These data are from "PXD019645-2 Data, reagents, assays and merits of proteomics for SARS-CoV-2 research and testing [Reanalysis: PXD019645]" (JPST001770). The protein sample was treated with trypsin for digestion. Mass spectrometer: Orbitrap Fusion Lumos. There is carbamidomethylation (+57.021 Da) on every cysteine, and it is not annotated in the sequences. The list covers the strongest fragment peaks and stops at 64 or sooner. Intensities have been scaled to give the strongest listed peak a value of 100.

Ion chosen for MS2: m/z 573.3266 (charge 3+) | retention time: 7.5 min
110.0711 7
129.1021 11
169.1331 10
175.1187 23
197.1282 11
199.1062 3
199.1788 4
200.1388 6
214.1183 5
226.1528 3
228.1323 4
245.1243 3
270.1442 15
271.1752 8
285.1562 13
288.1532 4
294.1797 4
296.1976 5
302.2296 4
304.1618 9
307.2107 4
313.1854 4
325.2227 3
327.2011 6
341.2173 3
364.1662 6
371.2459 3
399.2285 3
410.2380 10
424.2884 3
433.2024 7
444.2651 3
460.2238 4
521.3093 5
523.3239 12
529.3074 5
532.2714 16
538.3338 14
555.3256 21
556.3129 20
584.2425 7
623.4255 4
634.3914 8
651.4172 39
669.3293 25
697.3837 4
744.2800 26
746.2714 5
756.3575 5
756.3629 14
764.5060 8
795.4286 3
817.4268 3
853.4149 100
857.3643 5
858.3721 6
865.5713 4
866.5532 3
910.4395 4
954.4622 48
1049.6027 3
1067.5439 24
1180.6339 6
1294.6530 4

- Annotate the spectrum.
  175.1187: y1, 304.1618: y2, 433.2024: y3, 532.2714: y4, 669.3293: y5, 756.3629: y6, 853.4149: y7, 954.4622: y8, 1067.5439: y9, 1180.6339: y10, 795.4286: y14(2+), 226.1528: b2, 325.2227: b3, 424.2884: b4, 538.3338: b5, 651.4172: b6, 764.5060: b7, 307.2107: b3-18, 521.3093: b5-17, 634.3914: b6-17, 623.4255: a6, 169.1331: int(PV-28), 197.1282: int(PV), 199.1062: int(TP), 200.1388: int(NI-28), 214.1183: int(VN), 228.1323: int(NI), 296.1976: int(PVV), 313.1854: int(VVN), 327.2011: int(VNI), 341.2173: int(NII), 410.2380: int(PVVN), 523.3239: int(PVVNI), 110.0711: H immonium

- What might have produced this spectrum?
  KPVVNIITPSHVEER (almost certain)

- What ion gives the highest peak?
  It is y7 at m/z 853.4149: the last 7 residues (PSHVEER), charge 1+.

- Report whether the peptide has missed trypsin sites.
  Missed sites: 0.

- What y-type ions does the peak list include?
  y1, y2, y3, y4, y5, y6, y7, y8, y9, y10 and y14.

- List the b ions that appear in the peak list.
  b2, b3, b4, b5, b6 and b7.